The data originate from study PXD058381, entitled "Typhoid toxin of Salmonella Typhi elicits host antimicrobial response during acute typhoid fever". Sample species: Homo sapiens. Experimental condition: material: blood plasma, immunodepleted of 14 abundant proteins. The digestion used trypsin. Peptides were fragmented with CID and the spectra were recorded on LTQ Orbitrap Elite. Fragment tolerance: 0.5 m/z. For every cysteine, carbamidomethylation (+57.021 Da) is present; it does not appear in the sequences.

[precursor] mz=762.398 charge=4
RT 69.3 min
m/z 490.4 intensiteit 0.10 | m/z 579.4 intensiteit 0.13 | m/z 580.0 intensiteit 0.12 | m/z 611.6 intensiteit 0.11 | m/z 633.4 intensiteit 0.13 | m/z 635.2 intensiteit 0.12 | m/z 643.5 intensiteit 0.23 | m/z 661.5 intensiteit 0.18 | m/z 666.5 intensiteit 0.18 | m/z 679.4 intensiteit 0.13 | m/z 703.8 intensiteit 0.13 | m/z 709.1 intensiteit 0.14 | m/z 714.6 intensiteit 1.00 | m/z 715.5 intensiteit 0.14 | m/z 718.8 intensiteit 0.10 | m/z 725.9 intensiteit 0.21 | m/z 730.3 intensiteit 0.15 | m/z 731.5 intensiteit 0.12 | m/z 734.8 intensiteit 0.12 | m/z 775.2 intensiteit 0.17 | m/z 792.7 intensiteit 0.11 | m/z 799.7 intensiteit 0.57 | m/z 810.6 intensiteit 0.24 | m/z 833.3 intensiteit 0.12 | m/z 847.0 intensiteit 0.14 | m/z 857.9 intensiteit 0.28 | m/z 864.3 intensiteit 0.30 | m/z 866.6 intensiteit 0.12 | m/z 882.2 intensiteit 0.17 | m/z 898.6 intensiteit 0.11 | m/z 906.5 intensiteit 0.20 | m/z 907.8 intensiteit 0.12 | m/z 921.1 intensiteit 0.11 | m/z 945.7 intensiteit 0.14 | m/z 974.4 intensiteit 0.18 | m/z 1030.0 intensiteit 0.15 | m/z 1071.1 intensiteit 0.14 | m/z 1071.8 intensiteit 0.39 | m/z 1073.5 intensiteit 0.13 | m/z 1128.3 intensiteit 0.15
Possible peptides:
1. IHILPSMNPD(-18.01)GYEVAAAQGPNKPGYLVGR, probability 0.30
2. IHILPSMNPDGYE(-18.01)VAAAQGPNKPGYLVGR, probability 0.05
The peaks do not settle the modification site.
Identified fragments for the leading candidate: 714.6 [y14++ or y21+++]; 799.7 [y16++]; 864.3 [y17++]; 810.6 [b15++]; 906.5 [b8]; 661.5 [b6]; 974.4 [y19++ or b19++]; 1128.3 [y22++]; 945.7 [y18++ or b18++]; 579.4 [b11++ or y11++]